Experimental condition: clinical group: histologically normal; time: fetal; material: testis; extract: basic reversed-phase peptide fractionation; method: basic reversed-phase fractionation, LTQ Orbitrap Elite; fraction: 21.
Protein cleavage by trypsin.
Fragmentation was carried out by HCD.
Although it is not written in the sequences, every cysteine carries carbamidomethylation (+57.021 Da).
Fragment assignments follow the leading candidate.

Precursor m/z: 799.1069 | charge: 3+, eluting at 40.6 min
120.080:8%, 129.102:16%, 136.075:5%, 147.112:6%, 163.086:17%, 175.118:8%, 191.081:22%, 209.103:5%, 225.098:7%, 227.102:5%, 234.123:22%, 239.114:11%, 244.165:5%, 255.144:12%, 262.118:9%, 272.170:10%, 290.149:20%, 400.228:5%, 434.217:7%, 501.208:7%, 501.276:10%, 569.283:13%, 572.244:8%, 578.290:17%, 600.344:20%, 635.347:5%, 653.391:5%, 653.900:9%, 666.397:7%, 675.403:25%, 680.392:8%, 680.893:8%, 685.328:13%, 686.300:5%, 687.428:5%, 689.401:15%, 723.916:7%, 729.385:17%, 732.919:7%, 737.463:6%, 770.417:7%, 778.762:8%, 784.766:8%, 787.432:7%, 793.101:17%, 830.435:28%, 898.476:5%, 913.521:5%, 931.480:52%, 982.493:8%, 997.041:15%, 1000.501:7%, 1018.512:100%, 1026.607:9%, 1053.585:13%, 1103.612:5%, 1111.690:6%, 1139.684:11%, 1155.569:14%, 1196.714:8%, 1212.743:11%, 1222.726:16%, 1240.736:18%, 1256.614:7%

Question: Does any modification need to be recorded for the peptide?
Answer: Affirmative: carbamylation on the N-terminus.

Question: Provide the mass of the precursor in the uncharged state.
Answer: Evaluating 3 × (m/z − 1.00728) gives 2394.299 Da.

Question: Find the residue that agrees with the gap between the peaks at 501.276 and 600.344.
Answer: Between the peaks lies a gap of 99.068, matching valine (V), for which the residue mass is 99.068.

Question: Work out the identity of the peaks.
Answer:
  1018.512 y9
  931.480 y8
  830.435 y7
  191.081 b1
  600.344 y5
  290.149 b2
  1240.736 b10
  578.290 y10++
  793.101 precursor-H2O+++
  729.385 y6
  163.086 a1
  1222.726 b10-H2O
  689.401 b11++
  997.041 y17++
  1155.569 y10
  1053.585 y18++
  569.283 y10-H2O++
  255.144 y2-NH3
  1212.743 a10
  1139.684 b9
  239.114 int(TH)
  501.276 y4
  272.170 y2
  1026.607 b8
  120.080 immonium F
  175.118 y1
  680.893 b11-NH3++
  680.392 b11-H2O++
  723.916 b12-H2O++
  1000.501 y9-H2O
  732.919 b12++
  225.098 int(HS)
  1256.614 y11
  1111.690 a9
  687.428 b5
  913.521 b7
  400.228 y3
  227.102 int(PE)

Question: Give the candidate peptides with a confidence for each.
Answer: [Carbamyl]-FVIKRPELLTHSTTEVTQPR
Chance of being right: 0.99